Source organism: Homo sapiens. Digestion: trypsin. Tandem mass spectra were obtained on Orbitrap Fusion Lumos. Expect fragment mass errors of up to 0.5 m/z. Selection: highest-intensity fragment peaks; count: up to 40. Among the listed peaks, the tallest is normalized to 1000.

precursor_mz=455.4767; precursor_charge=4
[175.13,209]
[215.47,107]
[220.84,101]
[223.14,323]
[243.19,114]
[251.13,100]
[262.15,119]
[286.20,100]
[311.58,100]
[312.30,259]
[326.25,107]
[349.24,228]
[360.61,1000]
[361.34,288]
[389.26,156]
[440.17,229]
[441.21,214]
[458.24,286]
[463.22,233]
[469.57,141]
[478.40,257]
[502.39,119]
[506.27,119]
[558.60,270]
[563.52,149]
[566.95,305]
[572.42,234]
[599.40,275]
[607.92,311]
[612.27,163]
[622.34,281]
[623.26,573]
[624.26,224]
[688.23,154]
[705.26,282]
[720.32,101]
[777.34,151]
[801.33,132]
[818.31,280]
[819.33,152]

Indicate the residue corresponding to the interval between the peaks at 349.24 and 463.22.
Observed 113.98, residue mass 114.04, matched to asparagine (N).

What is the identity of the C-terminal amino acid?
The residue is arginine (R).

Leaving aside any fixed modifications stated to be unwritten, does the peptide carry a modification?
No, there is none to report.

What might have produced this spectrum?
KNQSFASTHLNQNSSR - 0.99

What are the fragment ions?
607.92,y11²⁺
458.24,b4
705.26,y6
818.31,y7
478.40,y8²⁺
572.42,y10²⁺
463.22,y4
349.24,y3
175.13,y1
819.33,y7 isotope
262.15,y2
243.19,b2